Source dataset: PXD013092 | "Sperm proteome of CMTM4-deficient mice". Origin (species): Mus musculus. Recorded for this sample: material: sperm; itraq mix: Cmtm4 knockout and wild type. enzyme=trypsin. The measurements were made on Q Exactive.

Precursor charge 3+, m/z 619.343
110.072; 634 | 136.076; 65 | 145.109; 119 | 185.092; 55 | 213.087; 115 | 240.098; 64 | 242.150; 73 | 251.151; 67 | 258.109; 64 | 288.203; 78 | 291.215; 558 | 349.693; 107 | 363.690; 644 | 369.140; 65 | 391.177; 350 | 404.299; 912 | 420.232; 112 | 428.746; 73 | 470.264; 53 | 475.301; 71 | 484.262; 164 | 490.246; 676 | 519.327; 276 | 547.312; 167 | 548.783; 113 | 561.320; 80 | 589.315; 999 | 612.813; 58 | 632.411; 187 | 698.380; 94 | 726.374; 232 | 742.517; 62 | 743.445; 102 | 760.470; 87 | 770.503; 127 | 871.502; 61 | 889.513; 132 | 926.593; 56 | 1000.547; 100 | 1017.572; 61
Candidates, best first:
  [+144.1021]-MDVVHLQEQLDLK[+144.1021] (0.99)
PTMs: an iTRAQ 4-plex tag on the N-terminus and an iTRAQ 4-plex tag on K13
Protein: Axonemal dynein light intermediate polypeptide 1 (Dnali1, Q8BVN8)
Position in protein: 97-109
Species: Mus musculus
Precursor neutral mass: 1855.007 Da
Residues the ladder does not order: M1-D2
Peak labels: 110.072 imm(H), 145.109 cleaved tag, 240.098 int QE-H2O, 242.150 int LQ, 251.151 int HL, 258.109 int QE, 291.215 y(1), 363.690 b(5)^2, 391.177 b(2), 404.299 y(2), 420.232 b(6)^2, 470.264 int QLDL, 484.262 b(7)^2, 490.246 b(3), 519.327 y(3), 548.783 b(8)^2, 561.320 a(4), 589.315 b(4), 612.813 b(9)^2, 632.411 y(4), 698.380 a(5), 726.374 b(5), 743.445 y(5)-NH3, 760.470 y(5), 871.502 y(6)-H2O, 889.513 y(6), 1000.547 y(7)-NH3, 1017.572 y(7)